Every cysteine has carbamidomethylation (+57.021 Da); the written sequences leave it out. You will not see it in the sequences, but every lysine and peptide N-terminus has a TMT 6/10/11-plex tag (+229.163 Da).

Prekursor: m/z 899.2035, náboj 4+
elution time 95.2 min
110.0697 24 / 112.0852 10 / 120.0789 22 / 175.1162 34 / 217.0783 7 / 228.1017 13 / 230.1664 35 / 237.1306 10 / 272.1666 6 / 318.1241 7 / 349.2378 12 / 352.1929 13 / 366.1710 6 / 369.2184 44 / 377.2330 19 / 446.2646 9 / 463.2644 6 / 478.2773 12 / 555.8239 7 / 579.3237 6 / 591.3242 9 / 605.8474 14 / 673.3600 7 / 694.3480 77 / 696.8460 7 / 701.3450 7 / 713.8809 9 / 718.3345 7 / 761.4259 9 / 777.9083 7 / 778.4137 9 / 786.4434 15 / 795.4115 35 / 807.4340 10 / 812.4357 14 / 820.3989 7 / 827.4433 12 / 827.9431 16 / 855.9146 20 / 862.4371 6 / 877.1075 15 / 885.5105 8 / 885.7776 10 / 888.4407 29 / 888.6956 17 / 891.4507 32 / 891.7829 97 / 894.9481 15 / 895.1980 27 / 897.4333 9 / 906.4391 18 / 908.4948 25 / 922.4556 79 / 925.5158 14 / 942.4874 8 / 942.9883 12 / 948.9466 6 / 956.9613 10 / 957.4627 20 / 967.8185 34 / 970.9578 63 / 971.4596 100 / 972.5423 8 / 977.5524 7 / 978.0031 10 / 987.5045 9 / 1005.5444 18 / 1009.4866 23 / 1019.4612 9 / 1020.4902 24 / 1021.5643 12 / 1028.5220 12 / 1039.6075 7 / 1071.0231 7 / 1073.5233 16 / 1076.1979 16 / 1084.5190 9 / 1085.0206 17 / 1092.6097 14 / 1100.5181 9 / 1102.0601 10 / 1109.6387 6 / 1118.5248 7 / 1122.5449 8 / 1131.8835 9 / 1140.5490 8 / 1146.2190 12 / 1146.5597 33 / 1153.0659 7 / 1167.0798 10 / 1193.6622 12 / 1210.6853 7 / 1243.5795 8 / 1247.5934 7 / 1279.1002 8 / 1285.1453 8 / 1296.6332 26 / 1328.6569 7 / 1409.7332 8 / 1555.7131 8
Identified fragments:
971.4596,b15²⁺ 13C
891.7829,y23³⁺ 13C
922.4556,b6
694.3480,b4
970.9578,b15²⁺
369.2184,y3
795.4115,y6-NH3
230.1664,whole tag
175.1162,y1
891.4507,y23³⁺
895.1980,p-NH3⁴⁺ 13C
908.4948,y7-NH3
1020.4902,b16²⁺
1009.4866,b7
120.0789,imm. F
855.9146,b13²⁺
377.2330,b1
906.4391,b14²⁺
1085.0206,b17²⁺ 13C
827.9431,y14²⁺ 13C
894.9481,p-NH3⁴⁺
605.8474,y10²⁺
812.4357,y6
1092.6097,y9-NH3
925.5158,y7
352.1929,y3-NH3
478.2773,b2
942.9883,y16²⁺ 13C
1028.5220,y18²⁺
349.2378,a1
1193.6622,y10-NH3
827.4433,y14²⁺
1102.0601,y19²⁺
112.0852,imm. R-NH3
978.0031,y17²⁺
807.4340,b5
713.8809,y12²⁺
1084.5190,b17²⁺
897.4333,b14-H2O²⁺
778.4137,y13²⁺ 13C
1409.7332,y12-NH3
942.4874,y16²⁺
217.0783,internal TD
777.9083,y13²⁺
820.3989,b12²⁺
1210.6853,y10
318.1241,internal TTD
862.4371,y22³⁺
272.1666,y2
1109.6387,y9
579.3237,b3
463.2644,y7²⁺
Proposed peptide: FTTDLDSPREFTATEVQSETALLTWRPPR
Match probability: 0.99
Next best: none found
PTMs: only the fixed ones | Elemental formula: C157[13C]4H250N41[15N]O51 | Mass error: -14.3 ppm | Cleavages seen: 22 of 28 | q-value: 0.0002 | Organism: Mus musculus | Order taken from the database: P8-E10, S18-E19, A21-L22, T24-R26

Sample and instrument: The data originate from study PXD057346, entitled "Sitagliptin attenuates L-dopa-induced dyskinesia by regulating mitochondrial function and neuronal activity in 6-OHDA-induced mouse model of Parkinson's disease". The analysed material came from Mus musculus. Sample conditions: run type: fraction series; material: striatum; mixed conditions: vehicle + L-dopa and sitagliptin + L-dopa; fraction: fraction 03. Proteolytic enzyme: trypsin. The instrument was Orbitrap Exploris 240, and the fragmentation method was HCD.